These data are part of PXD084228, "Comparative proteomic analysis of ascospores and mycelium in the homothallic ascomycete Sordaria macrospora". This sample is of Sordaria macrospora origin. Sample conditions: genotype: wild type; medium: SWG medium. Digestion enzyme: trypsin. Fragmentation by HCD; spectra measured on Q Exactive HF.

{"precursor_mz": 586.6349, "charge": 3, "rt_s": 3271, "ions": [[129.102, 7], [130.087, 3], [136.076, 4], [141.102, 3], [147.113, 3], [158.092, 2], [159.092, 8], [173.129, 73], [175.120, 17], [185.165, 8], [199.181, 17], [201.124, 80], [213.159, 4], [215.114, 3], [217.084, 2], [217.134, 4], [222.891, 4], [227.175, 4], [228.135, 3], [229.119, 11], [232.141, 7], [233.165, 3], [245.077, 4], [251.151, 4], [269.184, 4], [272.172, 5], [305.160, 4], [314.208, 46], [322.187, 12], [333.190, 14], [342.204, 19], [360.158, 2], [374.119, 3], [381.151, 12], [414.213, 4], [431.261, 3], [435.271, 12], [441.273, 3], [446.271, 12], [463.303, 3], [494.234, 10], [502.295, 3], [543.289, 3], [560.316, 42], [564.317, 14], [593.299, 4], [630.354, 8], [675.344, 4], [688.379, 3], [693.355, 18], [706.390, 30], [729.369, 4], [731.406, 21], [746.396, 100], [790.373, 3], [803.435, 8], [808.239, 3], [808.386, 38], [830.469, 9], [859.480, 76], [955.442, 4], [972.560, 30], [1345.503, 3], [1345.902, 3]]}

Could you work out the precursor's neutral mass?
Neutral mass: 1756.883 Da; formula: (m/z − 1.00728) × 3.

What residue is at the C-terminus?
Arginine, i.e. R.

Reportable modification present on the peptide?
No modifications to list.

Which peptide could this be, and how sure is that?
IVLHGADPFDEEIFR, probability 99%

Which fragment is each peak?
y1-NH3 (158.092), y1 (175.120), a2 (185.165), b2 (213.159), y2-NH3 (305.160), y2 (322.187), internal-DEE (374.119), internal-HGAD (381.151), y3 (435.271), b4 (463.303), y4 (564.317), y5-H2O (675.344), b7-H2O (688.379), y5 (693.355), b7 (706.390), y6-H2O (790.373), b8 (803.435), y6 (808.386), y7 (955.442)

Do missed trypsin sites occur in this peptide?
Missed sites: 0.

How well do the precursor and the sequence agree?
The calculated m/z equals 586.6334; accordingly, the error equals +2.5 ppm.